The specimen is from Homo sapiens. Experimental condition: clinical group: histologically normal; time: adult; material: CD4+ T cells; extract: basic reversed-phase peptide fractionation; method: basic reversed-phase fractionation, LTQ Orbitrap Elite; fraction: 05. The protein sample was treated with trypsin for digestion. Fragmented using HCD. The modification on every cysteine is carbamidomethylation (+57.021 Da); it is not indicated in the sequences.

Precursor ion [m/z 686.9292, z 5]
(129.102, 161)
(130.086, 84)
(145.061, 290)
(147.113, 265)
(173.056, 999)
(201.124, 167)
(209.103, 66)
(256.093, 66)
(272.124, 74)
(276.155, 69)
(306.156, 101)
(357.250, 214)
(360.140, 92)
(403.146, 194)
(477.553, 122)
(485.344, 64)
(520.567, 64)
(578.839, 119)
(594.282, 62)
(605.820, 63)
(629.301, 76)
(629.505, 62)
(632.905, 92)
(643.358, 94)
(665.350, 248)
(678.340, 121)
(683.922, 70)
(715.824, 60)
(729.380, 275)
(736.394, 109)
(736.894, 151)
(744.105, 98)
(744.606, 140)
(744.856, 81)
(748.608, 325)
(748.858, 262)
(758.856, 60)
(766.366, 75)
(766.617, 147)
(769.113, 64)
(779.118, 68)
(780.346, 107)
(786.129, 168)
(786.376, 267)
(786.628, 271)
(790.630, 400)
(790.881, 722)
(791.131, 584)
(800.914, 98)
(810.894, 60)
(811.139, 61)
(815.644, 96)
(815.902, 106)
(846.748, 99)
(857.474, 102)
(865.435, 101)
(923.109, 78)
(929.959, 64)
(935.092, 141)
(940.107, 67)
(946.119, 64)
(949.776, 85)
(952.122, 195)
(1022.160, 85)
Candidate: (+43.01)-EVPAHSTEVGRDHNEEEGEETGLRDEKPIK
Match confidence: strong
Modified residues: carbamylation on the N-terminus
Elemental formula: C141H224N44O56
Calculated monoisotopic mass: 3429.6033 Da
Precursor mass error: +1.8 ppm
Explained intensity: 33%
Protein match: Leucine-rich repeat flightless-interacting protein 1 (LRRFIP1, Q32MZ4)
Location: 486-515
Species: Homo sapiens
Fragment matches: y1 (147.113), y3 (357.250), y4 (485.344), y10^2 (578.839), y11^2 (643.358), y13^2 (736.394), y14^2 (800.914), y15^2 (865.435), y16^2 (929.959), y24^3 (923.109), y25^3 (952.122), b1 (173.056), b2 (272.124), y1-H2O (129.102), y1-NH3 (130.086), a1 (145.061), PAH internal (306.156), EET internal (360.140), y13^2 iso1 (736.894)